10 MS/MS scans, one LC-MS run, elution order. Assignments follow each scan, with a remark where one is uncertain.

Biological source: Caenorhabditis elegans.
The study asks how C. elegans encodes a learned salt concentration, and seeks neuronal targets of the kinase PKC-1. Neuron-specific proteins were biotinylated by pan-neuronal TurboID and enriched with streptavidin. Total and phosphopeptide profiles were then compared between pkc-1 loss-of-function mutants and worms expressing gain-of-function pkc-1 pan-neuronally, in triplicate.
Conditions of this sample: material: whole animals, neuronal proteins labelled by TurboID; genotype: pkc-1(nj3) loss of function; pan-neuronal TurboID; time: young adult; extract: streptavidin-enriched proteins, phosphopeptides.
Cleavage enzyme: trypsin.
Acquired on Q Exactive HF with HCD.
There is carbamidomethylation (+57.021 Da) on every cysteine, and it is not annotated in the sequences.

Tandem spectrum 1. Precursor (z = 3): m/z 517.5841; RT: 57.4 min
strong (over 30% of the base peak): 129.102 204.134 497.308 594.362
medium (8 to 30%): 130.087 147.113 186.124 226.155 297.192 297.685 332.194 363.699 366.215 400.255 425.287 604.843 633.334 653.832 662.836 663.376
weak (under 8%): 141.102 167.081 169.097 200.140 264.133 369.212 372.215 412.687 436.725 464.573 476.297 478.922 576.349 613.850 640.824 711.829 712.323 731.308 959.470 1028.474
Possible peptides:
1. KPAKS[Phospho]PTS[Phospho]PPPVGK (confidence 95%)
Theoretical neutral mass: 1549.7307 Da
Bonds covered: 9 of 13
Peak annotations:
129.102 y1-H2O
130.087 y1-NH3
141.102 internal-PA-CO
147.113 y1
169.097 internal-PA
186.124 y2-H2O
200.140 internal-AK
204.134 y2
226.155 b2
297.192 b3
297.685 y6++
332.194 y7-H3PO4++
400.255 y4
425.287 b4
497.308 y5
594.362 y6
653.832 b13-H3PO4++
662.836 y13-H3PO4++
663.376 y7-H3PO4
711.829 y13++
1028.474 y10-H3PO4

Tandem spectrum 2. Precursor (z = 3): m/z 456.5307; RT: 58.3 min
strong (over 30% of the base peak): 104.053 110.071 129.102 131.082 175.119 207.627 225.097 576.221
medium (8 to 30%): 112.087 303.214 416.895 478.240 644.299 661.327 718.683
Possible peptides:
1. SHS[Phospho]IAMNDEKR (confidence 70%)
2. S[Phospho]HSIAMNDEKR (confidence 30%)
Peak annotations (top candidate):
104.053 M immonium
110.071 H immonium
112.087 R-NH3 immonium
175.119 y1
207.627 y3-H2O++
225.097 b2
303.214 y2
478.240 b5-H3PO4
576.221 b5
644.299 y5-NH3
661.327 y5

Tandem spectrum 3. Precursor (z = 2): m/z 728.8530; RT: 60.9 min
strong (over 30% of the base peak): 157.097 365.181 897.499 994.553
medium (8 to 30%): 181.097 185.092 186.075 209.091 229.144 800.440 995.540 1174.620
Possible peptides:
1. SPPT[Phospho]PPPPAPGPHK (confidence 85%)
Theoretical neutral mass: 1455.6912 Da
Bonds covered: 4 of 13
Peak annotations:
157.097 a2
185.092 b2
365.181 b4-H3PO4
800.440 y8
897.499 y9
994.553 y10
1174.620 y12-H3PO4

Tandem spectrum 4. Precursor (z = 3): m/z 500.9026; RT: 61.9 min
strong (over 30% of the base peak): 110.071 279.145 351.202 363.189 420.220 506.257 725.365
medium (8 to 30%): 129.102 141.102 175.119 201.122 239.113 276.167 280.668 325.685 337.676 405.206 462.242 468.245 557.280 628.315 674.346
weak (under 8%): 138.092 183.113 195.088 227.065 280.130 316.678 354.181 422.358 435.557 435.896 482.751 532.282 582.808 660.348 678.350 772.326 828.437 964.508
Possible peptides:
1. HTTVGS[Phospho]IPAHSTGR (confidence 98%)
Theoretical neutral mass: 1499.6882 Da
Bonds covered: 6 of 13
Peak annotations:
110.071 H immonium
175.119 y1
183.113 internal-TV-H2O
201.122 internal-TV
239.113 b2
279.145 y5++
354.181 y7-H2O++
363.189 y7++
420.220 y4
468.245 precursor-H3PO4+++
482.751 y10-H3PO4++
532.282 y11-H3PO4++
557.280 y5
582.808 y12-H3PO4++
628.315 y6
678.350 b7-H3PO4
725.365 y7

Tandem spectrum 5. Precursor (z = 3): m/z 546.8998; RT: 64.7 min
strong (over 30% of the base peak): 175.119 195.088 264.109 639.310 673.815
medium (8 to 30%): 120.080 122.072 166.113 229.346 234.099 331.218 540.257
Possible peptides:
1. GHS[Phospho]PTPGQYMGDRR (confidence 90%)
Theoretical neutral mass: 1637.6770 Da
Bonds covered: 5 of 13
Peak annotations:
166.113 y2++
175.119 y1
195.088 b2
264.109 b3-H3PO4
331.218 y2
540.257 y9++
639.310 y11++
673.815 y12-H3PO4++

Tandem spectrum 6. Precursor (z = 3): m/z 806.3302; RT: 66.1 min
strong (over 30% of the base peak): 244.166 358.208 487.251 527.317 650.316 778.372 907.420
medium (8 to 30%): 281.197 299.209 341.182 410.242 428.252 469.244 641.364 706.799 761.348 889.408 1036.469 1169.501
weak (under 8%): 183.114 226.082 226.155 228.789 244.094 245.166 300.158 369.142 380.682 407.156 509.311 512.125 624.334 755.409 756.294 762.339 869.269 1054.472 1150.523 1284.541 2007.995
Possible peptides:
1. KAVEVNNDS[Phospho]DDNEEQYENPK (confidence 99%)
Theoretical neutral mass: 2415.9704 Da
Bonds covered: 13 of 19
Peak annotations:
183.114 b2-NH3
226.082 internal-NE-H2O
226.155 y2-H2O
244.094 internal-NE
244.166 y2
281.197 b3-H2O
299.209 b3
300.158 internal-AVE
341.182 y3-NH3
358.208 y3
380.682 y6-H2O++
407.156 internal-YEN
410.242 b4-H2O
428.252 b4
469.244 y4-H2O
487.251 y4
509.311 b5-H2O
527.317 b5
624.334 b6-NH3
641.364 b6
650.316 y5
706.799 b13-H3PO4++
755.409 b7
761.348 y6-NH3
778.372 y6
889.408 y7-H2O
907.420 y7
1036.469 y8
1054.472 b10-H3PO4
1150.523 y9
1169.501 b11-H3PO4

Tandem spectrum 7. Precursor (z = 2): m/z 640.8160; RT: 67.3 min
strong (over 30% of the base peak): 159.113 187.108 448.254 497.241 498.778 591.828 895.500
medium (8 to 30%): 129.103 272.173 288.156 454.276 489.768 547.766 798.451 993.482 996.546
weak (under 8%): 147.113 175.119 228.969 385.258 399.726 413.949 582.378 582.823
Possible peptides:
1. SVTPSEKS[Phospho]LPR (confidence 95%)
Theoretical neutral mass: 1279.6173 Da
Bonds covered: 5 of 10
Peak annotations:
159.113 a2
175.119 y1
187.108 b2
272.173 y2
288.156 b3
385.258 y3
399.726 y7-H3PO4++
448.254 y8-H3PO4++
454.276 y4-H3PO4
497.241 y8++
498.778 y9-H3PO4++
547.766 y9++
582.378 y5-H3PO4
591.828 precursor-H3PO4++
798.451 y7-H3PO4
895.500 y8-H3PO4
993.482 y8
996.546 y9-H3PO4

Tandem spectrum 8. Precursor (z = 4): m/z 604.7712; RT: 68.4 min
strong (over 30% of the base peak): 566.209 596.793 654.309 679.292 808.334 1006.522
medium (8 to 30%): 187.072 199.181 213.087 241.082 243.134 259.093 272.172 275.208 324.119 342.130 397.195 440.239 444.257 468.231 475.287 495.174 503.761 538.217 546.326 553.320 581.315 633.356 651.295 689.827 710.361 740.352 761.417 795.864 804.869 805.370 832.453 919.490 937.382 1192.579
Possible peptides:
1. RNS[Phospho]GAIEETADGESSAQSAAEKK (confidence 99%)
Theoretical neutral mass: 2415.0551 Da
Bonds covered: 16 of 22
Peak annotations:
187.072 internal-AD
241.082 internal-EE-H2O
243.134 internal-IE
259.093 internal-EE
275.208 y2
397.195 b4-H3PO4
468.231 b5-H3PO4
475.287 y4
495.174 b4
503.761 y10++
538.217 a5
546.326 y5
566.209 b5
581.315 b6-H3PO4
596.793 y12++
633.356 y6
651.295 a6
654.309 y13++
679.292 b6
689.827 y14++
710.361 b7-H3PO4
740.352 y15++
761.417 y7
795.864 y16-H2O++
804.869 y16++
805.370 y16++ iso1
808.334 b7
832.453 y8
919.490 y9
937.382 b8
1006.522 y10
1192.579 y12

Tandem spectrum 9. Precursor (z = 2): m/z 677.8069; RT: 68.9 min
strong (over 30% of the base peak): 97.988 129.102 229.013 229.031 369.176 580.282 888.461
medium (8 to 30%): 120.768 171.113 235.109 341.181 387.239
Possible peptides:
1. AVS[Phospho]EPM[Oxidation]IQAANK (confidence 60%)
Peak annotations:
129.102 y1-H2O
171.113 b2
369.176 b4-H3PO4
888.461 y8

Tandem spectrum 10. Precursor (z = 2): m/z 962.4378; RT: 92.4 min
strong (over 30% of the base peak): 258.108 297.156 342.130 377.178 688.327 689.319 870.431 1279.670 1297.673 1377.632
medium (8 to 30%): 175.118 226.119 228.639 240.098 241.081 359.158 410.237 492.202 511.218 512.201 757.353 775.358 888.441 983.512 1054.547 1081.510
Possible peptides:
1. QETSTPQAILS[Phospho]PVDSDR (confidence 99%)
Theoretical neutral mass: 1922.8623 Da
Bonds covered: 8 of 16
Peak annotations:
175.118 y1
226.119 internal-PQ
240.098 b2-H2O
241.081 b2-NH3
258.108 b2
297.156 internal-PQA
342.130 b3-NH3
359.158 b3
377.178 y3
410.237 internal-PQAI
492.202 y4
688.327 y6
689.319 y12++
757.353 y7-H3PO4
870.431 y8-H3PO4
983.512 y9-H3PO4
1054.547 y10-H3PO4
1081.510 y9
1279.670 y12-H3PO4
1377.632 y12